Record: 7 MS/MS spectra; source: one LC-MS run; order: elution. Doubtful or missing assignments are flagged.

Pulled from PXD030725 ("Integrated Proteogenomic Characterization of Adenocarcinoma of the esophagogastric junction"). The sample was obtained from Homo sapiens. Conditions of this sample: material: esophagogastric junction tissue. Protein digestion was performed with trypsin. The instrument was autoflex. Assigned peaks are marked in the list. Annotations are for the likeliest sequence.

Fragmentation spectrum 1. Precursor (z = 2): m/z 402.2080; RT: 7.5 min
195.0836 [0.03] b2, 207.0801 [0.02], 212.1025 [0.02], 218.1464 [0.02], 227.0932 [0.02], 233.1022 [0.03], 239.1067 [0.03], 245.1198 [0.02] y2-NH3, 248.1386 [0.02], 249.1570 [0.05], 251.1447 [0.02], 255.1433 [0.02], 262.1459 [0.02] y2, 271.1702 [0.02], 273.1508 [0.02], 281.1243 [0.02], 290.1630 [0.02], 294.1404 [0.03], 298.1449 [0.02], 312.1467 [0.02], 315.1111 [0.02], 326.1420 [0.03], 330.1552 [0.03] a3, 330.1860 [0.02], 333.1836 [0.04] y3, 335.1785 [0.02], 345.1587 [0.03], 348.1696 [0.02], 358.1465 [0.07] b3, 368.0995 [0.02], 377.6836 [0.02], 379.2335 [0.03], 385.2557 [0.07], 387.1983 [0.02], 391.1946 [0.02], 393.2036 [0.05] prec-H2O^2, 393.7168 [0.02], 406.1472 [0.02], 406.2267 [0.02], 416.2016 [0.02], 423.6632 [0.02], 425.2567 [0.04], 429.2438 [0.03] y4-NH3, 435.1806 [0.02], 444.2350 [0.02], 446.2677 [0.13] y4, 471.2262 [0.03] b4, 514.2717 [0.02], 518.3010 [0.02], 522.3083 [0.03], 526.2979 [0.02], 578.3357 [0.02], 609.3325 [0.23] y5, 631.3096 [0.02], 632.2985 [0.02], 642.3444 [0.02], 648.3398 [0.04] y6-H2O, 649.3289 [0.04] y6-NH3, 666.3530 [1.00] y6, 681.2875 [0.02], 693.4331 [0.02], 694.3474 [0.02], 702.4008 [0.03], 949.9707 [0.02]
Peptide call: HGYIASR 99%
PTMs: none; Backbone bonds with an ion: 5 of 6; Protein match: Gastrokine-2 (GKN2, Q86XP6); Residues whose order the peaks leave open: S6-R7

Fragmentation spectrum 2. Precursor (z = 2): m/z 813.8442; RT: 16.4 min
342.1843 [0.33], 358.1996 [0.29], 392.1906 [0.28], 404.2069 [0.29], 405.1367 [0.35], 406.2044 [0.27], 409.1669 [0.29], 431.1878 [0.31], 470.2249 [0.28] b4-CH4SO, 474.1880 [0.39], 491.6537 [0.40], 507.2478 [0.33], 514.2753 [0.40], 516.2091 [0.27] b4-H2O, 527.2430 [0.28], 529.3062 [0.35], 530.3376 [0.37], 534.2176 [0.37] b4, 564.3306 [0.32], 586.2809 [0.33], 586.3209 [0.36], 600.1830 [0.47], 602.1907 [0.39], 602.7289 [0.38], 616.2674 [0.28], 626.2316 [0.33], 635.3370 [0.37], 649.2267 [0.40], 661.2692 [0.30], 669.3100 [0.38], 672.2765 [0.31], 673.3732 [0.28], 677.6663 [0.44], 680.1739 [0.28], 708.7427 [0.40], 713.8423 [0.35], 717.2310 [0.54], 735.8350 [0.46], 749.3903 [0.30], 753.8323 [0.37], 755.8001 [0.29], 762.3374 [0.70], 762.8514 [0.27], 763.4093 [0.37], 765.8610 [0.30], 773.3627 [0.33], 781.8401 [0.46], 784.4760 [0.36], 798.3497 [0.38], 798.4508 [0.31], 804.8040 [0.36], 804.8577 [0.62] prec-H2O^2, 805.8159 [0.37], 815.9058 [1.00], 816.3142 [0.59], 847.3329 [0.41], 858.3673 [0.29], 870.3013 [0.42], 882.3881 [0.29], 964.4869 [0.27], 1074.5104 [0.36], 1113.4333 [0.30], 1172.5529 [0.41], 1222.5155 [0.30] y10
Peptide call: M[Oxidation]EKEEMEEELGEK 60%

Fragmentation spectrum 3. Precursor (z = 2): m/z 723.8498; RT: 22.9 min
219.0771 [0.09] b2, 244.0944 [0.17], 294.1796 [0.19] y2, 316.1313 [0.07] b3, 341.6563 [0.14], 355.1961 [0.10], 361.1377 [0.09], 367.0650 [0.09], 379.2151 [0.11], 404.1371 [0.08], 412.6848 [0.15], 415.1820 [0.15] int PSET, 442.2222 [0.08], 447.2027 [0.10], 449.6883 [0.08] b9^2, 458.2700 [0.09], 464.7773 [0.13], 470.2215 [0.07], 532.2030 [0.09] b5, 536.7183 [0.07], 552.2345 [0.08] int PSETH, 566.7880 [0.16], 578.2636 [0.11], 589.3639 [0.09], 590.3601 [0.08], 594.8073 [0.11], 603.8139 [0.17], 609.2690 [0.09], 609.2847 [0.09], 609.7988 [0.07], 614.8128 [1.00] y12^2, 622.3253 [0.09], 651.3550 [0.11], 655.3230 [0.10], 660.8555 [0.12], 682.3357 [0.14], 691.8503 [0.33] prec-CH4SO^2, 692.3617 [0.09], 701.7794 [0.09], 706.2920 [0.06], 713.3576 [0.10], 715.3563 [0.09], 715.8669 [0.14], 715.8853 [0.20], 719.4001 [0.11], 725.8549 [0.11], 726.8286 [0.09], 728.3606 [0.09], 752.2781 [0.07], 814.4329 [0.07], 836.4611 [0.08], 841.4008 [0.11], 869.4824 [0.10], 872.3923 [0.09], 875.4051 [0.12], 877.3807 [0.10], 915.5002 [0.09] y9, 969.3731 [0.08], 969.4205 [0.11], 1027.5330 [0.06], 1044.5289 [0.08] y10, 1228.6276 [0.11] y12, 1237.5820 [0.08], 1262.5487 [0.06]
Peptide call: M[Oxidation]APSETHGAAAIFK 99%
PTMs: oxidation on M1; Backbone bonds with an ion: 6 of 13; Protein match: Myoferlin (MYOF, Q9NZM1); Residues whose order the peaks leave open: M1-A2, T6-A9, A10-I12, F13-K14

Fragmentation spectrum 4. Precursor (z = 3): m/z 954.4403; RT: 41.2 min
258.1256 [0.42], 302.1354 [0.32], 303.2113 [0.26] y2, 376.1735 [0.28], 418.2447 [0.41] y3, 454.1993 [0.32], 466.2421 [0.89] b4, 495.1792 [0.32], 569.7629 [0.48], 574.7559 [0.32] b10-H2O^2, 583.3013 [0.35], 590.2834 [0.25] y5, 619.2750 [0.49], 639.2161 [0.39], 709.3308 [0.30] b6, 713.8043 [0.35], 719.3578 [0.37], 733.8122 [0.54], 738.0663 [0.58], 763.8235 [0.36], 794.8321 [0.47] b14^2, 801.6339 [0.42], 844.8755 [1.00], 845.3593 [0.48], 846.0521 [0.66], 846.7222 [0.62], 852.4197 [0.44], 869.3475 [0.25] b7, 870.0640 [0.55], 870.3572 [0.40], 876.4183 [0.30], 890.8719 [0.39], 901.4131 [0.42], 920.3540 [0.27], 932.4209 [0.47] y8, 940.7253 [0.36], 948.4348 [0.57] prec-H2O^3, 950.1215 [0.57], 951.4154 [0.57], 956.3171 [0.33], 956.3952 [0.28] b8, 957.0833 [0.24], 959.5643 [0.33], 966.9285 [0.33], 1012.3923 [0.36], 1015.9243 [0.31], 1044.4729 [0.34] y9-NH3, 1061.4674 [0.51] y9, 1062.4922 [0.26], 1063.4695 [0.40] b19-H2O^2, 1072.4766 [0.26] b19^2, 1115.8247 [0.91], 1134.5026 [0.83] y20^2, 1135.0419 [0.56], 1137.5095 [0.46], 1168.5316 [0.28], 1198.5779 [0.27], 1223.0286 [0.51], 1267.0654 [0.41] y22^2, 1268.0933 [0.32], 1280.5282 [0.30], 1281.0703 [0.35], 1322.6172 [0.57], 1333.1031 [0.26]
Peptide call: TVQHQDC[Carbamidomethyl]SPLSGDYVIEDVQGDDKR 99%
PTMs: carbamidomethylation on C7; Backbone bonds with an ion: 13 of 24; Protein match: eEF1A lysine and N-terminal methyltransferase (METTL13, Q8N6R0); Residues whose order the peaks leave open: T1-Q3, P9-Y14, V15-I16, D18-V19, G21-D22, K24-R25

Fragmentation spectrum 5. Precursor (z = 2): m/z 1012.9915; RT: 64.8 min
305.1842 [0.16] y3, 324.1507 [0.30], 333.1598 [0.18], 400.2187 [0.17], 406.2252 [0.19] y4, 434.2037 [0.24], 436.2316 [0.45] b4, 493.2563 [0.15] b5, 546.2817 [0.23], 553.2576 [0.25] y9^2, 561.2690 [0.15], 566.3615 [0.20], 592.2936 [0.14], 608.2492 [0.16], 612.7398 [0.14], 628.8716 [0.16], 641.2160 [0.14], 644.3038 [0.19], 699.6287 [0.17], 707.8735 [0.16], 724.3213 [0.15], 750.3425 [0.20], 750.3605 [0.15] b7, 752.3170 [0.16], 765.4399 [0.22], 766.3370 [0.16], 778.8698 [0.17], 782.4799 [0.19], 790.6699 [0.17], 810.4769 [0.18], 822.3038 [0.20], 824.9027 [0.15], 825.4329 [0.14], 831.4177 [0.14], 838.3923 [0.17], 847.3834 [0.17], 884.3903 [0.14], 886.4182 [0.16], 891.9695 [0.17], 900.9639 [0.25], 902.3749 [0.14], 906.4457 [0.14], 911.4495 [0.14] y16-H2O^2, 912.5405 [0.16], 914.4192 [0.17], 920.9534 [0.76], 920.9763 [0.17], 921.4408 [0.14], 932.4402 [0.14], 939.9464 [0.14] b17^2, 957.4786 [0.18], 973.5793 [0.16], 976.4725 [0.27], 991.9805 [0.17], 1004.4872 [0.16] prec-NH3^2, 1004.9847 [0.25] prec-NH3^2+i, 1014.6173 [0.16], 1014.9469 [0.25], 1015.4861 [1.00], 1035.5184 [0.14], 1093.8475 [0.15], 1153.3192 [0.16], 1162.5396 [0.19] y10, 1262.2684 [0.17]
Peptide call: GQHLGEQLGFEFFETSAK 90%
PTMs: none; Backbone bonds with an ion: 8 of 17; Protein match: Ras-related protein Rab-3C (RAB3C, Q96E17); Residues whose order the peaks leave open: G1-L4, E6-Q7, F10-E14, S16-A17

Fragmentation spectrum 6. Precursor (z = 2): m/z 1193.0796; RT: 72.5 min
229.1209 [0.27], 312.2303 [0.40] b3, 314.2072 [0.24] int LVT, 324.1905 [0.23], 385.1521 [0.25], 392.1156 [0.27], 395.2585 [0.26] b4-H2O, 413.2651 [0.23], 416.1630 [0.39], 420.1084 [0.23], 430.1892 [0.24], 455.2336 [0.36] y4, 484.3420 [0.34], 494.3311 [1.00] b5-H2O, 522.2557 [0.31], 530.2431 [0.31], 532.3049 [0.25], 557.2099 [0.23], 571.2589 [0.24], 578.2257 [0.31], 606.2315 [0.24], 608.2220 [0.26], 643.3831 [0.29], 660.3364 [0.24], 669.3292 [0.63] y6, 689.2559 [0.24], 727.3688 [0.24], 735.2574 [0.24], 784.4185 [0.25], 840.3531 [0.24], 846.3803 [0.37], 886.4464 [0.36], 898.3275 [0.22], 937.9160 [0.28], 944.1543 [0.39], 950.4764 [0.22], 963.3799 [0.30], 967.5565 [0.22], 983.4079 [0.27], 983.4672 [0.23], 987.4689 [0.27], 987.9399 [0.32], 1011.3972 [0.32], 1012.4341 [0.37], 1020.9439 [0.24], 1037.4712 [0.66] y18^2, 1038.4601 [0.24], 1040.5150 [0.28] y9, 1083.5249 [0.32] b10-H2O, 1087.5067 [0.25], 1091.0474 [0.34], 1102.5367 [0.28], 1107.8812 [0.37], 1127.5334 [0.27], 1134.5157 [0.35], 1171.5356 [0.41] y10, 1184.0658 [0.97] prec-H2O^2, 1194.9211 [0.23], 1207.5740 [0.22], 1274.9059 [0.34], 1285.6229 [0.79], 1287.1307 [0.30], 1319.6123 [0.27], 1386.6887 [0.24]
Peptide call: VLVTVEEDDTIMEELVDNHGK 90%
PTMs: none; Backbone bonds with an ion: 5 of 20; Protein match: N-acetylneuraminate-9-phosphate synthase (NANS, Q9NR45); Residues whose order the peaks leave open: V1-V3, T4-I11, E13-L15, V16-D17, N18-K21

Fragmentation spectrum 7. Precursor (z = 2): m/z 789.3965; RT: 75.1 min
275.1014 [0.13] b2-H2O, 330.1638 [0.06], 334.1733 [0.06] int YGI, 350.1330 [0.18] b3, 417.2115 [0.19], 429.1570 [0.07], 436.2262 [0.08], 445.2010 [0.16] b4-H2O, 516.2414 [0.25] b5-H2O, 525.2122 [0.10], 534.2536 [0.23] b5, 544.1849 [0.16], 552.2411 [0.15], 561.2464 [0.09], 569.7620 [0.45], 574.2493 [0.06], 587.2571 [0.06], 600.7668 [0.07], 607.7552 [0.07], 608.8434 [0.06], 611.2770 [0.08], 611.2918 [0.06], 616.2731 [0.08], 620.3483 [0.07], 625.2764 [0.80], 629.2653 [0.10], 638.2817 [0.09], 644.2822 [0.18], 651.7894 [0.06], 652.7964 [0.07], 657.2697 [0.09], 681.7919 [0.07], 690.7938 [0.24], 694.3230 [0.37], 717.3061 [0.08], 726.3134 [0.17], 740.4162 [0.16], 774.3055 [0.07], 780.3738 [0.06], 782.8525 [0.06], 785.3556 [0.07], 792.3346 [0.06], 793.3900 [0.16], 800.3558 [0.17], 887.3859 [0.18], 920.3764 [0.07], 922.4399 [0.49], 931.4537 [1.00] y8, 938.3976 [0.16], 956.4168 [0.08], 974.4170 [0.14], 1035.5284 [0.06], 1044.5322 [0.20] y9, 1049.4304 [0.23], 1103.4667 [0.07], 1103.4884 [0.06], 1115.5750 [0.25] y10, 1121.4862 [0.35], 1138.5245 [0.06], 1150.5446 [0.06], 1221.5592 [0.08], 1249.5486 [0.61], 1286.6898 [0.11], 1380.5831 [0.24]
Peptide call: EYGIALPC[Carbamidomethyl]LLDADK 90%
PTMs: carbamidomethylation on C8; Backbone bonds with an ion: 4 of 13; Protein match: NEDD8 ultimate buster 1 (NUB1, Q9Y5A7); Residues whose order the peaks leave open: E1-G3, P7-K14